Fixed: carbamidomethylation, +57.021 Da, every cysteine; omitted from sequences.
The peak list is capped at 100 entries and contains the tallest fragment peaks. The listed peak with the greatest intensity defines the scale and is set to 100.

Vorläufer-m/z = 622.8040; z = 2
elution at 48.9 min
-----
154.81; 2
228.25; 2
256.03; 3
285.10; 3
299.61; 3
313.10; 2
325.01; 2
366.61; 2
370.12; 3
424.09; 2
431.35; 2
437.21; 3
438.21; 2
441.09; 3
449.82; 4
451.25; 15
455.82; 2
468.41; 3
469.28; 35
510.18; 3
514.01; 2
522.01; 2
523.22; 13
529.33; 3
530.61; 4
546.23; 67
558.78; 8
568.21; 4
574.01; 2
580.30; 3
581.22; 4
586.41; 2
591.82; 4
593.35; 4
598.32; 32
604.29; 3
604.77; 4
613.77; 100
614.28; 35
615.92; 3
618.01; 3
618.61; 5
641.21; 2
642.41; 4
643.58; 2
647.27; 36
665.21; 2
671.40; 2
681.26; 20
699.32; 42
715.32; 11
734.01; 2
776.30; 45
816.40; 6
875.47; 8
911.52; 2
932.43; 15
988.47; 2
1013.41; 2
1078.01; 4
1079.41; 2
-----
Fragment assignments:
- 546.23: y4
- 647.27: y5
- 776.30: y6
- 875.47: y7
- 932.43: y8
- 523.22: y9²⁺
- 558.78: y10²⁺
- 313.10: b4
- 370.12: b5
- 469.28: b6
- 598.32: b7
- 699.32: b8
- 451.25: b6-H2O
- 580.30: b7-H2O
- 681.26: b8-H2O
- 285.10: a4
- 671.40: a8
- 613.77: prec-H2O²⁺
Candidate peptides:
  GAALGVETPCNR (99%)
Elemental formula: C50H85N17O18S | Mass error: -3.6 ppm | Share of listed intensity explained: 73% | Bond coverage: 7 of 11 | Source protein: 2-dehydropantoate 2-reductase (dsmv_0569, S7UPD8) | Species: Desulfococcus multivorans | Order taken from the database: G1-A2, P9-R12

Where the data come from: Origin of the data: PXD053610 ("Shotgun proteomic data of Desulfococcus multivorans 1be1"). In terms of species, the sample is from Desulfococcus multivorans DSM 2059. Recorded for this sample: strain: 1be1 (DSM 2059); material: cells; extract: whole-cell lysate, tryptic digest (soluble proteins, shotgun). Digestion protease: trypsin. MS instrument: Bruker Daltonics amaZon series. Expect fragment mass errors of up to 0.5 m/z.